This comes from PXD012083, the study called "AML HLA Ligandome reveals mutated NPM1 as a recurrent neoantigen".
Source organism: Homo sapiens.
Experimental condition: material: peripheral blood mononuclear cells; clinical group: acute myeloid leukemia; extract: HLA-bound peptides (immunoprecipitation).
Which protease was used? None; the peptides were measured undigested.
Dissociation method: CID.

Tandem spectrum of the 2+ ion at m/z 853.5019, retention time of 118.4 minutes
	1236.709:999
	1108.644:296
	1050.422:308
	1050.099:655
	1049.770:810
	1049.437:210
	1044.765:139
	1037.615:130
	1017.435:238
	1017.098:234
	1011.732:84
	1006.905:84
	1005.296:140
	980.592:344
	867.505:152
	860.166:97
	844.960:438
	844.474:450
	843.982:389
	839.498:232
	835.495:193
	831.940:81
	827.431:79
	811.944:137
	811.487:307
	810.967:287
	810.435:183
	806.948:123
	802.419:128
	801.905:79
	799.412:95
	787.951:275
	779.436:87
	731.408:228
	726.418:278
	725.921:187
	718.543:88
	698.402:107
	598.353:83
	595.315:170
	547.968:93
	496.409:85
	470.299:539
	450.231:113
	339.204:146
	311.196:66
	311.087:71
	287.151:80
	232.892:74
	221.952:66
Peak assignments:
internal PQL: 339.204
y4: 470.299
y5: 598.353
y14^2+: 725.921
y7: 726.418
b15^2+: 731.408
b16-NH3^2+: 779.436
b16^2+: 787.951
y8: 839.498
b9: 867.505
b10: 980.592
b11: 1037.615
b12: 1108.644
b13: 1236.709
Putative IDs:
* AALGQKQGILGAQPQLI (99%)
Chemical formula: C76H132N22O22
Precursor mass error: +0.3 ppm
Intensity explained: 36%
Cleavages seen: 8 of 16
From protein: Cell cycle and apoptosis regulator protein 2 (CCAR2, Q8N163)
Location: 133-149
Measured neutral mass: 1704.989 Da
Residues whose order the peaks leave open: A1-L3, G4-I9, P14-Q15